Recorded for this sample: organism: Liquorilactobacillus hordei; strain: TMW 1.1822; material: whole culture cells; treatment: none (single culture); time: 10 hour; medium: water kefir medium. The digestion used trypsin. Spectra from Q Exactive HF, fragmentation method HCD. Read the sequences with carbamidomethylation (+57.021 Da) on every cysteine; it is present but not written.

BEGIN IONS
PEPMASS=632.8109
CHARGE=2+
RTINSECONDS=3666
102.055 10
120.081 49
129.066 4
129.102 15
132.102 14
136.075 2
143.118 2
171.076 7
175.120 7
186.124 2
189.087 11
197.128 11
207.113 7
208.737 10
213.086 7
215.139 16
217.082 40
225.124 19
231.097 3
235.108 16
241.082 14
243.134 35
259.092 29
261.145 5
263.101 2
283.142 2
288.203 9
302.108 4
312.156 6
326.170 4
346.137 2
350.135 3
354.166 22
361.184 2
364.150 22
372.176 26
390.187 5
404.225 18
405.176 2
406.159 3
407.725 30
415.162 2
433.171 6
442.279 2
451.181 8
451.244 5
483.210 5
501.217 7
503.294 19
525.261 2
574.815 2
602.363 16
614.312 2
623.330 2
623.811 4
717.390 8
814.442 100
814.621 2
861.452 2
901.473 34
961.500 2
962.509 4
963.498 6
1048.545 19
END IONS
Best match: TDFSPDVVGTAR (prob. 0.99)
Modifications: none
Molecular formula: C54H85N15O20
Calculated mass: 1263.6095 Da
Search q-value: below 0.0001
Organism: Liquorilactobacillus hordei
Precursor neutral mass: 1263.607 Da
Stretches of unproven order: T1-D2, G9-A11
Explained peaks: immonium F 120.081; y1 175.120; a2 189.087; int. FS-CO 207.113; int. PD 213.086; b2 217.082; int. FS 235.108; int. DF 263.101; int. PDV 312.156; b3-H2O 346.137; int. DFS 350.135; b3 364.150; y4 404.225; y8^2+ 407.725; b4-H2O 433.171; b4 451.181; y9^2+ 451.244; y5 503.294; y6 602.363; parent-H2O^2+ 623.811; y7 717.390; y8 814.442; y9 901.473; y10 1048.545